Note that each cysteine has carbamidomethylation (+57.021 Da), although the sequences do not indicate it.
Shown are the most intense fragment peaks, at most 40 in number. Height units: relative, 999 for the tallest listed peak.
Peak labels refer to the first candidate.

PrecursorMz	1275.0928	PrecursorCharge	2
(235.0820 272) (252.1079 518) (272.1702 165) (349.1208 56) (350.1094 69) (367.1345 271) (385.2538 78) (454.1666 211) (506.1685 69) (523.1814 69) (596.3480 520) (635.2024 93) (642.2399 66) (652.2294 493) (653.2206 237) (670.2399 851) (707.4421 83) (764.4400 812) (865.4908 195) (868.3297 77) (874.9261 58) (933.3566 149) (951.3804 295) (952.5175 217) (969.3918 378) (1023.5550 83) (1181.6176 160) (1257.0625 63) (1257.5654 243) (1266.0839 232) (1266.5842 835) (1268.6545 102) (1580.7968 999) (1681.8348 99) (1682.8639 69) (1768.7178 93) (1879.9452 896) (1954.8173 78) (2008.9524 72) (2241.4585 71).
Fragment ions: 272.17 is y2 +PR, 385.25 is y3 +L, 596.35 is y5 +PN, 764.44 is y7 +PA, 865.49 is y8 +T, 952.52 is y9 +S, 1023.56 is y10 +A, 1181.62 is y12 +SA, 1268.65 is y13 +S, 1580.80 is y16 +PSQ, 1681.83 is y17 +T, 1879.95 is y19 +PT, 252.11 is b2 +NH, 367.13 is b3 +D, 454.17 is b4 +S, 670.24 is b6 +SQ[+0.9840], 969.39 is b9 +PTT, 235.08 is b2-NH3, 349.12 is b3-H2O, 350.11 is b3-NH3, 652.23 is b6-H2O, 951.38 is b9-H2O, 1768.72 is b18-NH3, 1266.08 is prec-H2O²⁺, 1266.58 is prec-NH3²⁺
Candidate peptides: {"NHDSSQ[+0.9840]PTTPSQSSAASTPAPNLPR": "99%"}
Modifications: deamidation on Q6
Precursor error: -3.1 ppm
Share of listed intensity explained: 86%
Backbone bonds with an ion: 15 of 24
Protein match: Multivesicular body subunit 12B (MVB12B, Q9H7P6)
Protein positions: 197-221
Protein's organism: Homo sapiens
Observed mass: 2548.171 Da
Order not shown by the fragments: N1-H2, S5-Q6, P7-T8, P10-Q12, S14-A15, P19-A20, P21-N22, P24-R25

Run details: The sample analysed here came from Homo sapiens. Proteins were proteolysed with trypsin. Peptide fragmentation: HCD.